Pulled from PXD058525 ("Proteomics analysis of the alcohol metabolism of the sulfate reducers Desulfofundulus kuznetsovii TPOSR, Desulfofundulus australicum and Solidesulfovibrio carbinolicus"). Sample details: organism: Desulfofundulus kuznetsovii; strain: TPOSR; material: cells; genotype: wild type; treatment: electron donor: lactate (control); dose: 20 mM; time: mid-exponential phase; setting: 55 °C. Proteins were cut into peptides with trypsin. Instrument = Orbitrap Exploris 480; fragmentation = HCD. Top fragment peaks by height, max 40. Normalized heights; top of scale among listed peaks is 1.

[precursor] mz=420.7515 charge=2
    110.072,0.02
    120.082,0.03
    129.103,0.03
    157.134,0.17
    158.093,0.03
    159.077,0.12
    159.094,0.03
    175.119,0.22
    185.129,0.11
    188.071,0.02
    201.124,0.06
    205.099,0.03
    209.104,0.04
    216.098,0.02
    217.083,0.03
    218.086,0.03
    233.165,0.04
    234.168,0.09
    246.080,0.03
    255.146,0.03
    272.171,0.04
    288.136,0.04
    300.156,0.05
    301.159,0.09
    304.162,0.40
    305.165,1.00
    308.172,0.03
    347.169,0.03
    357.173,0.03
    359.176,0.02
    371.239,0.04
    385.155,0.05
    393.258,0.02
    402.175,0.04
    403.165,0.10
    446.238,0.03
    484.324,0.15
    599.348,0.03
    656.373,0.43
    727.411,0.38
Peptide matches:
1. IAGDIVPR (prob. 0.99)
Mods: none
Explained intensity: 40%
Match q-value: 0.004
Residues the ladder does not order: none
Assigned peaks: 656.373 is y6, 727.411 is y7, 175.119 is y1, 157.134 is a2, 484.324 is y4, 185.129 is b2, 371.239 is y3, 272.171 is y2, 599.348 is y5, 255.146 is y2-NH3, 357.173 is b4, 158.093 is y1-NH3